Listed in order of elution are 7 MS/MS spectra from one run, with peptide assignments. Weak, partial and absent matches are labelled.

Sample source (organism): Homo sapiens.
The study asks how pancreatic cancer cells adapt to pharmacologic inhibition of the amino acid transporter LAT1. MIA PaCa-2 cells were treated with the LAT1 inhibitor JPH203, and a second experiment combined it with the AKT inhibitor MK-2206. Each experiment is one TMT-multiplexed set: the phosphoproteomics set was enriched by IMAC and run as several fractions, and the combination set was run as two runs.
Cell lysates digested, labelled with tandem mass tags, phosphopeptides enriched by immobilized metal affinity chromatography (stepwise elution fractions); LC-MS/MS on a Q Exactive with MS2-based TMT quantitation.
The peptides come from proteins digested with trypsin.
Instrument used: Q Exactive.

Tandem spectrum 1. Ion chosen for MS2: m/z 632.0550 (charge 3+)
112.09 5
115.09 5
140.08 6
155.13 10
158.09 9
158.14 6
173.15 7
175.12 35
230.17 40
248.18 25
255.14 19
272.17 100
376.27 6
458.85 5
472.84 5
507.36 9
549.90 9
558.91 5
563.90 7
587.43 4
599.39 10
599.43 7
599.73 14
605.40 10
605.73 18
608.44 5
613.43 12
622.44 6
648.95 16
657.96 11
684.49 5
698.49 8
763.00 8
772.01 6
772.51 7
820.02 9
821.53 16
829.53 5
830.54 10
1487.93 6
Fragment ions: 175.12: y_1, 272.17: y_2, 587.43: b_1, 472.84: b_2^2, 158.09: y_1-NH3, 255.14: y_2-NH3, 507.36: b_3-H3PO4^2, 563.90: b_4-H3PO4^2, 613.43: b_5-H3PO4^2, 648.95: b_6-H3PO4^2, 698.49: b_7-H3PO4^2, 763.00: b_8-H3PO4^2, 599.39: parent-H3PO4^3, 112.09: immonium R-NH3, 230.17: tag ion, 599.73: parent-H3PO4^3 iso1
Top candidate: [TMT6plex]-K[TMT6plex]K[TMT6plex]S[Phospho]IVAVEPR
Certainty: high
Theoretical neutral mass: 1893.1421 Da; Precursor error: +0.6 ppm

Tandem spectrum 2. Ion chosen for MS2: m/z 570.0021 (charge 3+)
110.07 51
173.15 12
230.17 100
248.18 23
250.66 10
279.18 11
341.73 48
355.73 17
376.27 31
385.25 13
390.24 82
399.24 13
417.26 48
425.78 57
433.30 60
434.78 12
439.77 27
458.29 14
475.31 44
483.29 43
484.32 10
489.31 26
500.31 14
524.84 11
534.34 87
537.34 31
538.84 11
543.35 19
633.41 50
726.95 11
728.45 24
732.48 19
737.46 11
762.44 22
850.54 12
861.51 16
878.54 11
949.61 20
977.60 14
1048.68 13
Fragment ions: 376.27: y_1, 433.30: y_2, 534.34: y_3, 633.41: y_4, 732.48: y_5, 500.31: b_2, 250.66: b_2^2, 355.73: b_4^2, 483.29: b_2-NH3, 390.24: b_5-H3PO4^2, 878.54: b_6-H3PO4, 439.77: b_6-H3PO4^2, 977.60: b_7-H3PO4, 489.31: b_7-H3PO4^2, 538.84: b_8-H3PO4^2, 537.34: parent-H3PO4^3, 230.17: tag ion
Top candidate: [TMT6plex]-NRPLS[Phospho]VVVTGK[TMT6plex]
Certainty: high
Theoretical neutral mass: 1706.9850 Da; Precursor error: -0.3 ppm

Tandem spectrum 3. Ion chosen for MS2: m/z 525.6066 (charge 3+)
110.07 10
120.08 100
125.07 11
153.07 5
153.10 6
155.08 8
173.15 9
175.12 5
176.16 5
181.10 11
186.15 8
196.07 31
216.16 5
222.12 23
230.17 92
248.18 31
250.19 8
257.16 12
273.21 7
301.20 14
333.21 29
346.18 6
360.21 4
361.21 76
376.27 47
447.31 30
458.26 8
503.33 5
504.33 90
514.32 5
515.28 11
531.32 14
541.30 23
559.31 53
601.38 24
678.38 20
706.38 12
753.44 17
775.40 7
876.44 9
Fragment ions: 376.27: y_1, 447.31: y_2, 504.33: y_3, 601.38: y_4, 301.20: y_4^2, 361.21: b_1, 458.26: b_2, 559.31: b_3, 706.38: b_4, 541.30: b_3-H2O, 775.40: b_5-H2O, 876.44: b_6-H3PO4, 333.21: a_1, 531.32: a_3, 678.38: a_4, 155.08: internal PG, 120.08: immonium F, 230.17: tag ion
Top candidate: [TMT6plex]-MPTFST[Phospho]PGAK[TMT6plex]
Certainty: low
Close rivals: [TMT6plex]-MPTFS[Phospho]TPGAK[TMT6plex] [low]

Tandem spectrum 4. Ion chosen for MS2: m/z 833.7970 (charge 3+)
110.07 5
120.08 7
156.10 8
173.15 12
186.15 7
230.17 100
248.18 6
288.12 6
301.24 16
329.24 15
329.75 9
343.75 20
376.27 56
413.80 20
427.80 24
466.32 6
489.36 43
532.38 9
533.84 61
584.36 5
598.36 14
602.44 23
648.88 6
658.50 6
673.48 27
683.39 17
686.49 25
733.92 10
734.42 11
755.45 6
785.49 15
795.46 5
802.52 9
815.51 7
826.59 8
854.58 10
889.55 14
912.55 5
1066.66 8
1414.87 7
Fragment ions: 376.27: y_1, 489.36: y_2, 602.44: y_3, 673.48: y_4, 802.52: y_5, 889.55: y_6, 329.24: b_1, 686.49: b_2, 343.75: b_2^2, 854.58: b_4, 427.80: b_4^2, 1066.66: b_6, 533.84: b_6^2, 598.36: b_7^2, 648.88: b_8^2, 785.49: y_5-NH3, 683.39: b_9-H3PO4^2, 301.24: a_1, 658.50: a_2, 826.59: a_4, 288.12: internal SEA, 120.08: immonium F, 230.17: tag ion
Top candidate: [TMT6plex]-VK[TMT6plex]PAPDETS[Phospho]FSEALLK[TMT6plex]
Certainty: fairly high
Close rivals: [TMT6plex]-VK[TMT6plex]PAPDET[Phospho]SFSEALLK[TMT6plex] [very low]
Theoretical neutral mass: 2498.3642 Da; Precursor error: +2.0 ppm

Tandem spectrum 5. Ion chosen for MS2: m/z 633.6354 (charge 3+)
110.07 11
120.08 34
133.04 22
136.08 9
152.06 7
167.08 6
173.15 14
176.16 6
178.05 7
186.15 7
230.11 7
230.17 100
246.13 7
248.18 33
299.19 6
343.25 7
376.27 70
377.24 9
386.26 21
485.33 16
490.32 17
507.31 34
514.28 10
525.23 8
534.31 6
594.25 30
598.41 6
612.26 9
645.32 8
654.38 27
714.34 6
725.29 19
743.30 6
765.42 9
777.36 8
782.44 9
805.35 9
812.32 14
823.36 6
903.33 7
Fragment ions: 376.27: y_1, 507.31: y_2, 654.38: y_3, 782.44: y_4, 525.23: b_3, 612.26: b_4, 743.30: b_5, 903.33: b_6, 765.42: y_4-NH3, 514.28: b_4-H3PO4, 594.25: b_4-H2O, 645.32: b_5-H3PO4, 725.29: b_5-H2O, 805.35: b_6-H3PO4, 230.11: internal TQ, 120.08: immonium F, 133.04: immonium C(cam), 230.17: tag ion
Top candidate: [TMT6plex]-S[Phospho]AGSMC[Carbamidomethyl]ITQFMK[TMT6plex]
Certainty: high
Theoretical neutral mass: 1897.8907 Da; Precursor error: -3.3 ppm

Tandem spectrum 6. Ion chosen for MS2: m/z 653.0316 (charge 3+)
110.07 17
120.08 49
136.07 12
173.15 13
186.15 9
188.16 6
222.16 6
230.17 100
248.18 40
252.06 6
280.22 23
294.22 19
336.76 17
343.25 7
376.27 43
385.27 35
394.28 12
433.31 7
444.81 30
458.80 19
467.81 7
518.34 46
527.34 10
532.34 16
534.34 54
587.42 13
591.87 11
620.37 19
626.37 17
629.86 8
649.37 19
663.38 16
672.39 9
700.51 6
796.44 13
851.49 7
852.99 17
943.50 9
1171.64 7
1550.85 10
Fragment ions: 376.27: y_1, 534.34: y_3, 649.37: y_4, 796.44: y_5, 943.50: y_6, 587.42: b_1, 294.22: b_1^2, 700.51: b_2, 385.27: b_3-H3PO4^2, 458.80: b_4-H3PO4^2, 532.34: b_5-H3PO4^2, 663.38: b_7-H3PO4^2, 620.37: parent-H3PO4^3, 120.08: immonium F, 230.17: tag ion
Top candidate: [TMT6plex]-K[TMT6plex]LS[Phospho]FFFDGTK[TMT6plex]
Certainty: high
Theoretical neutral mass: 1956.0730 Da; Precursor error: -0.0 ppm

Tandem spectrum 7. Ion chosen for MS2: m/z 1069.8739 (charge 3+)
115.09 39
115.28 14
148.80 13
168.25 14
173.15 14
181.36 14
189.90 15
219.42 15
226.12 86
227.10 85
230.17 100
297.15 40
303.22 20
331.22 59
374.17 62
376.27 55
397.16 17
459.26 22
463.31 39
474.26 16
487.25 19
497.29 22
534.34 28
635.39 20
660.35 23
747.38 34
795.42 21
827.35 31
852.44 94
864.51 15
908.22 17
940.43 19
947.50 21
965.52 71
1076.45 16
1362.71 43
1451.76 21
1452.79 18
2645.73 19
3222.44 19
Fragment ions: 376.27: y_1, 463.31: y_2, 534.34: y_3, 635.39: y_4, 795.42: y_5, 852.44: y_6, 965.52: y_7, 1451.76: y_11, 331.22: b_1, 474.26: y_7-H2O^2, 497.29: b_3-H3PO4, 660.35: b_4-H3PO4, 747.38: b_5-H3PO4, 827.35: b_5-H2O, 940.43: b_6-H2O, 947.50: b_7-H3PO4, 1362.71: b_11-H3PO4, 303.22: a_1, 226.12: internal PQ, 227.10: internal PE, 297.15: internal PQA, 374.17: internal PEF, 487.25: internal PEFI, 230.17: tag ion
Top candidate: [TMT6plex]-TPS[Phospho]YSISSTLNPQAPEFILGC[Carbamidomethyl]TASK[TMT6plex]
Certainty: fairly high
Theoretical neutral mass: 3206.5976 Da; Precursor error: +0.7 ppm